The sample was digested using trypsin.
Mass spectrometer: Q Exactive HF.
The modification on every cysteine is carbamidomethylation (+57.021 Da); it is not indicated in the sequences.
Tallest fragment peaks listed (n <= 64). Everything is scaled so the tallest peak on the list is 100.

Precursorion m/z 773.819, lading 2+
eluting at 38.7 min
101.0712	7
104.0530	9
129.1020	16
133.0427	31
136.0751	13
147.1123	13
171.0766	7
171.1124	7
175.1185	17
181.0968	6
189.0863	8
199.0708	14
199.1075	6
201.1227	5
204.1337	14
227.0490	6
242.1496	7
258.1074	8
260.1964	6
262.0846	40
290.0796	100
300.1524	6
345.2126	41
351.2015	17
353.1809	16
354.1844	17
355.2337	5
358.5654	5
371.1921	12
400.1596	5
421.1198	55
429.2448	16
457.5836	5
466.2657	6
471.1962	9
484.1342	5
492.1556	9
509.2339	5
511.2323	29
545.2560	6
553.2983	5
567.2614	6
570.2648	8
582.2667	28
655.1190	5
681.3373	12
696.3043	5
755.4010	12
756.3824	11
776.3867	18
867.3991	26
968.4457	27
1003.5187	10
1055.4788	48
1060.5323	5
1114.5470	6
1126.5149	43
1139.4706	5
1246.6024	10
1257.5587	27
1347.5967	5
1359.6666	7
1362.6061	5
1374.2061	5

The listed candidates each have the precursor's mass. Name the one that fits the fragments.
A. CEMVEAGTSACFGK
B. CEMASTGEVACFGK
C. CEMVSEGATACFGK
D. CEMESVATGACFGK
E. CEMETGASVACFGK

Which one? B, CEMASTGEVACFGK.

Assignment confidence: confident
Annotated peaks: 104.0530 imm. M; 129.1020 y1-18; 133.0427 a1; 147.1123 y1; 171.1124 internal VA; 204.1337 y2; 262.0846 a2; 290.0796 b2; 300.1524 internal EVA; 351.2015 y3; 421.1198 b3; 492.1556 b4; 511.2323 y4; 582.2667 y5; 681.3373 y6; 867.3991 y8; 968.4457 y9; 1055.4788 y10; 1126.5149 y11; 1257.5587 y12
Probable co-eluting peptide: STLDQNLSLQESGR, 2+, precursor 774.38. Ions: 175.1185 y1; 189.0863 b2; 545.2560 b5; 776.3867 y7; 1003.5187 y9; 1246.6024 y11